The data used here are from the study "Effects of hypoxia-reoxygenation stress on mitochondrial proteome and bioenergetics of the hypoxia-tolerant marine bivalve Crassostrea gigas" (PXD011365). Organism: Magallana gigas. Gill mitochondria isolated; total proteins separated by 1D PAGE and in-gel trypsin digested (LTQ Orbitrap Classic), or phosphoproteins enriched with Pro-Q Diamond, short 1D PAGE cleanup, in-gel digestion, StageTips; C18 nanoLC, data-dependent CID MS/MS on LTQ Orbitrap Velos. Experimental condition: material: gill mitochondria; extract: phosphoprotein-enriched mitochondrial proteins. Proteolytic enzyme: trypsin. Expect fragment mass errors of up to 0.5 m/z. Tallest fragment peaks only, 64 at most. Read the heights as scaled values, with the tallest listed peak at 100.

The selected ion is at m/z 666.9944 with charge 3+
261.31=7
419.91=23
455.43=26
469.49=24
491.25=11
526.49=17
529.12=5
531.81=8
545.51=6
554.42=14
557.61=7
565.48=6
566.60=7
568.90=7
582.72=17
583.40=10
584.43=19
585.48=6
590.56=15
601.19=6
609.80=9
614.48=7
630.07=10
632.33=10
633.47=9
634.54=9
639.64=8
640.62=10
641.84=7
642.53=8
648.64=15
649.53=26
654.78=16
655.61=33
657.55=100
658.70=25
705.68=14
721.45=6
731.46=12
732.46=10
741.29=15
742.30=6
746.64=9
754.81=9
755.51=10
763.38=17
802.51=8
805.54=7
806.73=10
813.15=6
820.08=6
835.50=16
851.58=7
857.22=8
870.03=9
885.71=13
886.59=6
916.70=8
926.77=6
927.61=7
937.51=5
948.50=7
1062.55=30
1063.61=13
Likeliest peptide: VFHADGNPVNINMVTENK
Probability correct: 99%
Mass error: -0.8 ppm | Share of listed intensity explained: 36% | Backbone bonds with an ion: 11 of 17 | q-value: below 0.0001 | Protein match: Aminopeptidase (A0A8W8J4P5) | Protein positions: 205-222 | Organism: Magallana gigas | Precursor neutral mass: 1997.961 Da
Peak annotations:
261.31	y2 +NK
491.25	y4 +TE
590.56	y5 +V
721.45	y6 +M
835.50	y7 +N
948.50	y8 +I
1062.55	y9 +N
531.81	y9++
630.07	y11++ +PV
455.43	b4
741.29	b7 +DGN
419.91	b8++ +P
937.51	b9 +V
469.49	b9++
526.49	b10++ +N
582.72	b11++ +I
705.68	b13++ +NM
754.81	b14++ +V
805.54	b15++ +T
870.03	b16++ +E
742.30	b7 iso1
1063.61	y9 iso1